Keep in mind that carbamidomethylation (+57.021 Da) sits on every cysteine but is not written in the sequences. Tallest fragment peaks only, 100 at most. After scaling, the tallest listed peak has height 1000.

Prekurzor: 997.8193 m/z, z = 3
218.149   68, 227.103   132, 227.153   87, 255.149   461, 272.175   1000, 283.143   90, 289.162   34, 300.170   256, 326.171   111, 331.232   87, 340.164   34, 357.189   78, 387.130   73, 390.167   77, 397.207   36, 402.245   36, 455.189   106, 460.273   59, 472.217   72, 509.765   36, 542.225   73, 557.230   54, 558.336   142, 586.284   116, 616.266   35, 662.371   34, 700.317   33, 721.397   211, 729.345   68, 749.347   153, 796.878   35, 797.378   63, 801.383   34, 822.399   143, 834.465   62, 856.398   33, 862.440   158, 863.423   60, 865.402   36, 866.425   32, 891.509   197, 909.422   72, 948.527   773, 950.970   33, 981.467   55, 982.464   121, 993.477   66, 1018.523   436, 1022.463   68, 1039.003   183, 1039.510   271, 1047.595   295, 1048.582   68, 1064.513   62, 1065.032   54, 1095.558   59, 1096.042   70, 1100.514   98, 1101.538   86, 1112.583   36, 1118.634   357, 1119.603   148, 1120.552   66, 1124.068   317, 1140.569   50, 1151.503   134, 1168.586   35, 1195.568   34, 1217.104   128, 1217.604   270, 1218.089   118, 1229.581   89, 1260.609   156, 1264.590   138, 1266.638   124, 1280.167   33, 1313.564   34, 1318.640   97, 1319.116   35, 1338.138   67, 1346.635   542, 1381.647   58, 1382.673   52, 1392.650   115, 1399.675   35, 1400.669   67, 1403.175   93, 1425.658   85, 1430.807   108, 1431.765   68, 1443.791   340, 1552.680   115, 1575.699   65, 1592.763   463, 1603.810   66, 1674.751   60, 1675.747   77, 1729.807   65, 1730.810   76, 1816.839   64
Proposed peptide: WLGDSWGILFSHPNDFTPVCTTELAK [very high, 99%]
Modified residues: only the fixed ones
Theoretical neutral mass: 2990.4273 Da
Measured neutral mass: 2990.436 Da
Order taken from the database: P13-N14, F16-T17, P18-V19, A25-K26
Identified fragments:
218.149 → y2
272.175 → a2
300.170 → b2
331.232 → y3
357.189 → b3
460.273 → y4
472.217 → b4
509.765 → y9(2+)
662.371 → y6
796.878 → y14(2+)
797.378 → b14-NH3(2+)
822.399 → y7
856.398 → y15-H2O(2+)
865.402 → y15(2+)
982.464 → y17(2+)
1018.523 → y9
1039.003 → y18(2+)
1039.510 → y18(2+)+i
1095.558 → y19(2+)
1124.068 → y20(2+)
1217.104 → y21(2+)
1217.604 → y21(2+)+i
1260.609 → y22(2+)
1266.638 → y11
1338.138 → y24-NH3(2+)
1346.635 → y24(2+)
1381.647 → y12
1399.675 → b12
1403.175 → y25(2+)
1592.763 → y14
1729.807 → y15
1730.810 → y15+i
1816.839 → y16

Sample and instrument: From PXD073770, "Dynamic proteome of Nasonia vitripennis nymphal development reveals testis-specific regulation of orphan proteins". Origin (species): Nasonia vitripennis. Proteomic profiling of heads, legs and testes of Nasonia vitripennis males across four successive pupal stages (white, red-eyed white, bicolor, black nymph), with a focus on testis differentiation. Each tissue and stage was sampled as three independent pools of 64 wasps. Cleavage enzyme: trypsin. Spectra were acquired on Q Exactive HF.